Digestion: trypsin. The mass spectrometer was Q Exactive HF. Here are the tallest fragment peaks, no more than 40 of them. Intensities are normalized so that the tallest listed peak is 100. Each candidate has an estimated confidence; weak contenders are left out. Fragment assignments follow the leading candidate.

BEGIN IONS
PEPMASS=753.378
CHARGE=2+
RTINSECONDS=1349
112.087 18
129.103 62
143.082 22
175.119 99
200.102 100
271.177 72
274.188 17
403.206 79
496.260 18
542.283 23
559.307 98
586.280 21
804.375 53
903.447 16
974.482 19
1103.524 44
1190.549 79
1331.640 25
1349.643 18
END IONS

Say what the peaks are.
175.119 y1 +R
403.206 y4 +GGN
559.307 y5 +R
496.260 y9^2
143.082 b2 +AA
200.102 b3 +G
586.280 b7
1331.640 b14
542.283 y5-NH3
804.375 y7-NH3
903.447 y8-NH3
974.482 y9-NH3
1103.524 y10-NH3
1190.549 y11-NH3
112.087 imm R-NH3

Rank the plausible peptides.
1. AAGVSEAVFDRGGNR	99%

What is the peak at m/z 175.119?
The signal at m/z 175.119 corresponds to y1, namely the last residue (R), charge 1+.